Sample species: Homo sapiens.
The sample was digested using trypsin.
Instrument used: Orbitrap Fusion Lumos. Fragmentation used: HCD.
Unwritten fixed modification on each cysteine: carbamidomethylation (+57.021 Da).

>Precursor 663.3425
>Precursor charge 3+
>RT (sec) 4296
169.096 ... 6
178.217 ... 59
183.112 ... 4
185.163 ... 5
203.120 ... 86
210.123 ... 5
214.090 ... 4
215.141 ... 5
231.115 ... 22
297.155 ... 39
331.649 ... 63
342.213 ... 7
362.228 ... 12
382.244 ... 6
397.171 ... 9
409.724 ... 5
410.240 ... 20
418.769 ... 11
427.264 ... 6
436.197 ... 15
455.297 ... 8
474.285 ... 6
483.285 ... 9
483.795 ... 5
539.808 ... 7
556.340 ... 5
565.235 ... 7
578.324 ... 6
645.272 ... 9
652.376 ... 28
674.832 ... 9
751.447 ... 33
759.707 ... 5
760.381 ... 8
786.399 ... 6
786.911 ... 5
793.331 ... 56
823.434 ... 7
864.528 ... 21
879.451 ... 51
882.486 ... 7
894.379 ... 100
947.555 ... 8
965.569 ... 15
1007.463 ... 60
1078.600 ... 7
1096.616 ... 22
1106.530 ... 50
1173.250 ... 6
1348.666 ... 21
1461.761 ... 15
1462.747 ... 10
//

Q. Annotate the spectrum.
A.
ion	m/z
internal PA	169.10
a2	203.12
internal LT	215.14
b2	231.12
internal PAQ	297.16
y5++	331.65
internal K(gg)V	342.21
y6++	397.17
internal PAQL	410.24
y3	436.20
internal LK(gg)V	455.30
y4	565.24
internal PAQLK(gg)	652.38
y10++	674.83
internal PAQLK(gg)V	751.45
y12-H2O++	786.40
y6	793.33
y14++	879.45
b7	882.49
y7	894.38
y8	1007.46
y9	1106.53
y10	1348.67
y11	1461.76

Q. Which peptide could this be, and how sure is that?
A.
1. VMPAQLK(gg)VLTMPETCR (0.99)

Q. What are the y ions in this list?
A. y3, y4, y5, y6, y7, y8, y9, y10, y11 and y14.